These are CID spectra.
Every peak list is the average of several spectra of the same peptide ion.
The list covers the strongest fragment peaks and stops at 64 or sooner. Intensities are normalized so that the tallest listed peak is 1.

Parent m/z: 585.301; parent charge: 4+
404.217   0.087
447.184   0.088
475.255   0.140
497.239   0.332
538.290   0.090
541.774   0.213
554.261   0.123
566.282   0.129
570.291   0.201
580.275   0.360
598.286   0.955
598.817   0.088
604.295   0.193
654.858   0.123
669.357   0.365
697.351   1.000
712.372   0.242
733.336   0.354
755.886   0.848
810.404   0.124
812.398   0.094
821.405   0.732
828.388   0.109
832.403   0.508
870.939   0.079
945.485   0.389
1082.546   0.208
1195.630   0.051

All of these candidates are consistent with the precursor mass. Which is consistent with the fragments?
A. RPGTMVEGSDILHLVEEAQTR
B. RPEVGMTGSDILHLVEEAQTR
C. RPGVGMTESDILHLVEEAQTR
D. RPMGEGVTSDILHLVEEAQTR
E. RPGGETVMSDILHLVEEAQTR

Candidate E: RPGGETVMSDILHLVEEAQTR. Matching the b and y ions to the spectrum gives 15 for A, 14 for B, 15 for C, 14 for D and 18 for E.

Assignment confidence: high, 99%
Assigned peaks:
697.351: b7
598.286: b6
755.886: y13^2
821.405: y14^2
832.403: y7
945.485: y8
669.357: a7
580.275: b6-H2O
733.336: y6
497.239: b5
712.372: y12^2
541.774: y9^2
1082.546: y9
570.291: a6
604.295: y5
475.255: y4
654.858: y11^2
828.388: b8
812.398: y14-H2O^2
447.184: internal MSDI
404.217: y3
870.939: y15^2
1195.630: y10